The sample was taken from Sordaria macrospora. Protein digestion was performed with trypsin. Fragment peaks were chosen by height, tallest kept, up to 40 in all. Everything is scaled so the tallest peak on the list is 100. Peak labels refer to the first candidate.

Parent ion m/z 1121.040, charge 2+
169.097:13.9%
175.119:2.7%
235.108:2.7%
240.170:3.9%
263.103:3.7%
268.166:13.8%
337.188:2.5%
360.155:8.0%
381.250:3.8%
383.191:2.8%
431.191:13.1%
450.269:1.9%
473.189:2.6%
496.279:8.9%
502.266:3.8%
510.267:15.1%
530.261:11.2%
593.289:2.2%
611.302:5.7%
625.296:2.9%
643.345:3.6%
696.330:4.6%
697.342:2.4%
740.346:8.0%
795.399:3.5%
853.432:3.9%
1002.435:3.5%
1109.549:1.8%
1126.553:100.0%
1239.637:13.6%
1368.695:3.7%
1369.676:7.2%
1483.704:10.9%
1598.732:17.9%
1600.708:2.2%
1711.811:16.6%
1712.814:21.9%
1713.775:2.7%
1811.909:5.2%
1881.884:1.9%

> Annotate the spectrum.
| m/z | ion |
|---|---|
| 175.119 | y1 |
| 510.267 | y4 |
| 625.296 | y5 |
| 696.330 | y6 |
| 795.399 | y7 |
| 1126.553 | y10 |
| 1239.637 | y11 |
| 1483.704 | y13 |
| 1598.732 | y14 |
| 1711.811 | y15 |
| 263.103 | b2 |
| 360.155 | b3 |
| 431.191 | b4 |
| 530.261 | b5 |
| 643.345 | b6 |
| 1002.435 | b9 |
| 235.108 | a2 |
| 502.266 | a5 |
| 169.097 | int. PA |
| 268.166 | int. PAV |
| 381.250 | int. PAVL |
| 473.189 | int. LDDE |
| 496.279 | int. PAVLD |
| 611.302 | int. PAVLDD |
| 1712.814 | y15 13C |

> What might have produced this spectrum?
1. DFPAVLDDEIPSFVADTAYR, confident, 99%

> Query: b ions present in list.
b2, b3, b4, b5, b6 and b9.